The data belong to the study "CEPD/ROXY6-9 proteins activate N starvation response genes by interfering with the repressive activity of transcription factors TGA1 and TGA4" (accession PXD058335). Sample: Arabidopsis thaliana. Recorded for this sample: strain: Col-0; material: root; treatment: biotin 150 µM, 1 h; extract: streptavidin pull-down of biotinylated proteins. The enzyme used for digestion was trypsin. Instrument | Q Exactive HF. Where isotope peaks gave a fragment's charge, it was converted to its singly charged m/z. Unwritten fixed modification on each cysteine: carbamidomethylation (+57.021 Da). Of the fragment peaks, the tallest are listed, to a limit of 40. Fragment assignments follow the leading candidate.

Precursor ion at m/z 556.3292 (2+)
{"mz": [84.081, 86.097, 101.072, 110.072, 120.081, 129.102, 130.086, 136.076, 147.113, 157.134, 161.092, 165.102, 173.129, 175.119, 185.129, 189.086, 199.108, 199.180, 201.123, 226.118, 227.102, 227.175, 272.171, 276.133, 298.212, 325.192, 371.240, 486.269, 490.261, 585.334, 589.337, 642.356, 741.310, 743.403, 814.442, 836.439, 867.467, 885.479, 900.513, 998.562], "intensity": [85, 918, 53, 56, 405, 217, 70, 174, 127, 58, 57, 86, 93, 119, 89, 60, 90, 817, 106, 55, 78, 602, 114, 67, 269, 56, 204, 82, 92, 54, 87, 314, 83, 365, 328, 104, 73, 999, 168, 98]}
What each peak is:
- 885.479: y9
- 86.097: immonium L/I
- 199.180: a2
- 227.175: b2
- 743.403: y7
- 814.442: y8
- 642.356: y6
- 298.212: b3
- 371.240: y3
- 175.119: y1
- 272.171: y2
- 998.562: y10
- 185.129: int(LA)
- 486.269: y4
- 867.467: y9-H2O
- 157.134: int(LA-CO)
- 585.334: y5
First choice: ILAATGVDVPR
Certainty: 0.99
Bonds covered: 10 of 10 | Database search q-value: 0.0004 | Order taken from the database: none